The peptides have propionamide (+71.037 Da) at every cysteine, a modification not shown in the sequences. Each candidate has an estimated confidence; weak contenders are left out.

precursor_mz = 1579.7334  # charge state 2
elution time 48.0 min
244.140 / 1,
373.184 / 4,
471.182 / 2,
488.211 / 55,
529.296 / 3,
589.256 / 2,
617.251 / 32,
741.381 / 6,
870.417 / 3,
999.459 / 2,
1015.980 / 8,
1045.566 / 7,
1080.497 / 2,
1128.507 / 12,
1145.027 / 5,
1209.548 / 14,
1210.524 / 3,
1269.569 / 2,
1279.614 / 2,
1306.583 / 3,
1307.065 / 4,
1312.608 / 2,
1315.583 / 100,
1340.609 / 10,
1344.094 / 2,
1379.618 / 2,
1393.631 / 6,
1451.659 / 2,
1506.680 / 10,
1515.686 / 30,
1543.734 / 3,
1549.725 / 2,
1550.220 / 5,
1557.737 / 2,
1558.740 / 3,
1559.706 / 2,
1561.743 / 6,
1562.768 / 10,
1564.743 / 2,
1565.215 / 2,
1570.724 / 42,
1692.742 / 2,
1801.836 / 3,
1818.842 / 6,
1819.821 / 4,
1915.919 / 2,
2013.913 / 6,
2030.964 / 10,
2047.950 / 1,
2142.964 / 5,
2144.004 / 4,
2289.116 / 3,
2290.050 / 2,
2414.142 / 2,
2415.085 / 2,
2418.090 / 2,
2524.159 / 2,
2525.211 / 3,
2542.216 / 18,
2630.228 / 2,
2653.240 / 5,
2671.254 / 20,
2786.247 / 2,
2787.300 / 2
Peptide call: RSEDEPPAASASAAPPPQRDEEEPDGVPEK
Match probability: 0.99
Other contenders: none
Mods: none
Chemical formula: C131H204N38O53
Theoretical neutral mass: 3157.4436 Da
Intensity explained: 80%
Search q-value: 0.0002
Protein's organism: Homo sapiens
Peak labels: b2 at 244.14, b3 at 373.18, b4-NH3 at 471.18, b4 at 488.21, y5 at 529.30, a5 at 589.26, b5 at 617.25, y7 at 741.38, y8 at 870.42, y9 at 999.46, b20++ at 1015.98, b21++ at 1080.50, y10 at 1128.51, b22++ at 1145.03, b23++ at 1209.55, b13 at 1269.57, b25-H2O++ at 1306.58, b25-NH3++ at 1307.07, a14 at 1312.61, b25++ at 1315.58, b14 at 1340.61, b26++ at 1344.09, b27++ at 1393.63, b29++ at 1506.68, parent-H2O++ at 1570.72, y16-NH3 at 1801.84, y16 at 1818.84, b19 at 1915.92, b20-NH3 at 2013.91, b20 at 2030.96, y19 at 2047.95, b21-NH3 at 2142.96, b23 at 2418.09, y25-H2O at 2524.16, y25-NH3 at 2525.21, y25 at 2542.22, y26-H2O at 2653.24, y26 at 2671.25, b27 at 2786.25

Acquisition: Species: Homo sapiens. Recorded for this sample: material: anti-Flag immunoprecipitate from whole-cell lysate; extract: Flag affinity pull-down, SDS-PAGE gel bands. Proteins were subjected to digestion with trypsin. The instrument was Q Exactive HF, and the fragmentation method was HCD.